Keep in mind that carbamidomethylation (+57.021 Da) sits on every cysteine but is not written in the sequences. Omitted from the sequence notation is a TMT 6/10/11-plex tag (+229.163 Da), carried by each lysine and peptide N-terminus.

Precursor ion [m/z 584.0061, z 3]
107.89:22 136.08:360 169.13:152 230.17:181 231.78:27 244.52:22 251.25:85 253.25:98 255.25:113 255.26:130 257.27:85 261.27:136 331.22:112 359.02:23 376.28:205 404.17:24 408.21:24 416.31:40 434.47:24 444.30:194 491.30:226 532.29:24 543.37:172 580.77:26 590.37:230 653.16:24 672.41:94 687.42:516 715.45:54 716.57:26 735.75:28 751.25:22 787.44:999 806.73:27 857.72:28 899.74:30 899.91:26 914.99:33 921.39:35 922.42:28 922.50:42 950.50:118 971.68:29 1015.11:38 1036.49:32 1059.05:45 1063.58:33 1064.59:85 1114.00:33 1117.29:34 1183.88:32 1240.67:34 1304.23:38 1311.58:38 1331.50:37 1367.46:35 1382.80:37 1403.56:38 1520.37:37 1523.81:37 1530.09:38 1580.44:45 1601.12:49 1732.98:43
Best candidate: TIVEDYIPVDK
Conf.: 0.99
Mods: only the fixed ones; Elemental formula: C75[13C]8H134N14[15N]2O24; Theoretical neutral mass: 1748.9966 Da; Error: -0.1 ppm; Bond coverage: 10 of 10; Precursor neutral mass: 1748.996 Da
Peak assignments: 136.08 immonium Y, 230.17 whole tag, 331.22 b1, 376.28 y1, 416.31 a2, 444.30 b2, 491.30 y2, 543.37 b3, 590.37 y3, 672.41 b4, 687.42 y4, 787.44 b5, 922.50 a6, 950.50 b6, 1063.58 b7

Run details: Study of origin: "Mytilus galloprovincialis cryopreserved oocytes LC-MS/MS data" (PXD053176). This one is from Mytilus galloprovincialis. Sample conditions: material: oocytes; multiplexed conditions: seawater control, DMSO 1.5 M, ethylene glycol 1.5 M, each cryoprotectant with flash freezing or monitored slow freezing; fraction: 3. The proteins had been digested by trypsin. Instrument: LTQ Orbitrap Elite.